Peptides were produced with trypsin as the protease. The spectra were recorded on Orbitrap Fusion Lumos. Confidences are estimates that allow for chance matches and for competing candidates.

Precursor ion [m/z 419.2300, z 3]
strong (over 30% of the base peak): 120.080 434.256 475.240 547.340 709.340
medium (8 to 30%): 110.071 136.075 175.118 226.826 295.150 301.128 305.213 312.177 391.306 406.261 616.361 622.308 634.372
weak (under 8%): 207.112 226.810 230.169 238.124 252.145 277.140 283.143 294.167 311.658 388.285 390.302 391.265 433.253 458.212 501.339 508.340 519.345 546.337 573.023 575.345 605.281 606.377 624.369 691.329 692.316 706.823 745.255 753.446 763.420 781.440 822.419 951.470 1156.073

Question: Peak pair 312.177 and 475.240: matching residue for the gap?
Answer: They sit 163.063 apart, and that matches tyrosine (Y) (residue mass 163.063).

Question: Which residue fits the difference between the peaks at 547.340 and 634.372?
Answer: That is a gap of 87.032, so it matches serine (S) (residue mass 87.032).

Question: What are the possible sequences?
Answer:
  (tmtpro)-ELSFYHR - confident, 99%

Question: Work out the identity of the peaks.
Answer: 175.12: y1 +R; 312.18: y2 +H; 475.24: y3 +Y; 238.12: y3++; 622.31: y4 +F; 311.66: y4++; 709.34: y5 +S; 822.42: y6 +L; 434.26: b1 +(tmtpro)-E; 547.34: b2 +L; 634.37: b3 +S; 781.44: b4 +F; 294.17: y2-H2O; 295.15: y2-NH3; 458.21: y3-NH3; 605.28: y4-NH3; 691.33: y5-H2O; 692.32: y5-NH3; 616.36: b3-H2O; 406.26: a1; 519.35: a2; 606.38: a3; 753.45: a4; 301.13: int(YH); 110.07: Imm-H; 120.08: Imm-F; 136.08: Imm-Y; 305.21: intact tag